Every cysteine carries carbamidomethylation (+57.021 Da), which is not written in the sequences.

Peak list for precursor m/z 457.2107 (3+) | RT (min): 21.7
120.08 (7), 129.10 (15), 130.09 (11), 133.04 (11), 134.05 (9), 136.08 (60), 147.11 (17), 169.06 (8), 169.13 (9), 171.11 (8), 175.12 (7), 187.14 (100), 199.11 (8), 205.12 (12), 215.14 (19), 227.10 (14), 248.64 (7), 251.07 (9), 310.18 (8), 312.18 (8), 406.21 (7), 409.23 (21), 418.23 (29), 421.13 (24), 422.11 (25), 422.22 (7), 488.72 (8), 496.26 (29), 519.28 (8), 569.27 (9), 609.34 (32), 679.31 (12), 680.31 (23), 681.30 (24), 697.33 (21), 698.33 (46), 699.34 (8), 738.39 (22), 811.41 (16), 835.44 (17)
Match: EGSCTPEISPHR
Confidence: 99%
Could also be: n/a
Chemical formula: C55H88N18O21S
Precursor mass error: +0.8 ppm
Share of listed intensity explained: 28%
Bond coverage: 7 of 11
Source protein: DNA, SC009 (AO090009000539, Q2UTY5)
Location: 55-66
Neutral mass: 1368.610 Da
Order taken from the database: E1-T5
Fragment assignments: imm. C(cam) at 133.04; b2-18 at 169.06; y1 at 175.12; y3^2+ at 205.12; y4^2+ at 248.64; y2 at 312.18; y3 at 409.23; y7^2+ at 418.23; y4 at 496.26; y5 at 609.34; y6 at 738.39; y7 at 835.44

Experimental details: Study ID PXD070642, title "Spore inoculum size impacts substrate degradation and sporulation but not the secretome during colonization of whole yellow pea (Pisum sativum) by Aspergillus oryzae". Species listed for the study: Lathyrus oleraceus and Aspergillus oryzae RIB40. The study asks how spore inoculum size affects solid-state fermentation of whole yellow pea by Aspergillus oryzae, grown for 7 days. Aqueous extracts of colonized peas from different inoculum sizes were compared by secretome proteomics, alongside enzyme assays, colonization, biomass loss and sporulation. Sample conditions: material: aqueous extract of colonized pea; time: 7 days; medium: whole yellow pea (solid-state fermentation). Proteins were digested with trypsin. Run on Orbitrap Exploris 480.